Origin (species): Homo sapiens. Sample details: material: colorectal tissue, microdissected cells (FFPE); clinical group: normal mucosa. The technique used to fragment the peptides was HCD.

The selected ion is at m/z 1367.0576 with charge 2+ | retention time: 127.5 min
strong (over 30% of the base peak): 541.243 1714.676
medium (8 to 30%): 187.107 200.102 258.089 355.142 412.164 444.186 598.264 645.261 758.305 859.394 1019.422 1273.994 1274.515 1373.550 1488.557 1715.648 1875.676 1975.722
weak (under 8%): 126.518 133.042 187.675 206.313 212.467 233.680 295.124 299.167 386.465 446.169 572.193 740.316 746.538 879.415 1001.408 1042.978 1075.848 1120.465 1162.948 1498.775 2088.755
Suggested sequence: AQVGC(cam)EITC(cam)PEN(deam)SHYEVC(cam)GPPC(cam)PA
Confidence: 90%
Molecular formula: C112H169N31O41S4 | Intensity explained: 73% | Bonds covered: 13 of 23 | From protein: IgGFc-binding protein (FCGBP, Q9Y6R7) | Protein's organism: Homo sapiens | Precursor neutral mass: 2732.101 Da | Order taken from the database: A1-Q2, G4-E6, P10-E11, S13-V17, P21-C22, P23-A24
Peak labels:
m/z 187.107: y2 +PA
m/z 444.186: y4 +PC(cam)
m/z 541.243: y5 +P
m/z 598.264: y6 +G
m/z 758.305: y7 +C(cam)
m/z 1373.550: y12
m/z 1488.557: y13 +N(deam)
m/z 1714.676: y15 +PE
m/z 1975.722: y17 +TC(cam)
m/z 200.102: b2 +AQ
m/z 299.167: b3 +V
m/z 645.261: b6 +GC(cam)E
m/z 859.394: b8 +IT
m/z 1019.422: b9 +C(cam)
m/z 1273.994: b22²⁺
m/z 1001.408: b9-H2O
m/z 258.089: internal-C(cam)P
m/z 355.142: internal-PPC(cam)
m/z 412.164: internal-C(cam)GPP
m/z 446.169: internal-VGC(cam)E
m/z 133.042: imm. C(cam)